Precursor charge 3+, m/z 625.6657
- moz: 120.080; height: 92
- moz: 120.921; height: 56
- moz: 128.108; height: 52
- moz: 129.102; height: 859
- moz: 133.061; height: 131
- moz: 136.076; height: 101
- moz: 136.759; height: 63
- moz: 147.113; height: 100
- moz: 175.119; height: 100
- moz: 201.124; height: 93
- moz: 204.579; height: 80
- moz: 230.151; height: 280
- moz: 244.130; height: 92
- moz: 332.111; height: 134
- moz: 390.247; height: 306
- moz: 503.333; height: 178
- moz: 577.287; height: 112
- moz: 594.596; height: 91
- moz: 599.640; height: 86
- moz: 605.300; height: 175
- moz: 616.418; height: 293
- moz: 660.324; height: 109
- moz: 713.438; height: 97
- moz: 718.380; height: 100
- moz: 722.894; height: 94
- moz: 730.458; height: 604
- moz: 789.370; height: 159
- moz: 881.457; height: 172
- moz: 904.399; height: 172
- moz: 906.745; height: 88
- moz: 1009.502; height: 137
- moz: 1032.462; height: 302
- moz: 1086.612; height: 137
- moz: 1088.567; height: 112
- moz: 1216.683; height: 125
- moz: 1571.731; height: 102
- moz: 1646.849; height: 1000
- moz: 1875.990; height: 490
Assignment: TKSDEVEDQLNLLSKR, 98%
Molecular formula: C78H135N23O30; Monoisotopic mass: 1873.9745 Da; Explained intensity: 38%; Backbone bonds with an ion: 10 of 15; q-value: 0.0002; Precursor neutral mass: 1873.975 Da; Order not fixed by the main ion series: T1-K2, S3-V6, S14-K15
Fragment ions: {"175.119": "y1 +R", "390.247": "y3 +SK", "503.333": "y4 +L", "616.418": "y5 +L", "730.458": "y6 +N", "1086.612": "y9 +DQL", "230.151": "b2 +TK", "660.324": "b6", "789.370": "b7 +E", "904.399": "b8 +D", "1032.462": "b9 +Q", "713.438": "y6-NH3", "332.111": "int. SDE"}

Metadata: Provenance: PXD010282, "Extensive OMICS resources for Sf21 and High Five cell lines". Organisms in this study: Spodoptera frugiperda and Trichoplusia ni. Recorded for this sample: strain: High Five; material: cells; extract: tryptic peptides, high pH reversed-phase prefractionated; method: MaxQuant Andromeda peak list, HCD FTMS. The digestion used trypsin. Fragments with a clear isotope pattern were recalculated as singly charged ions.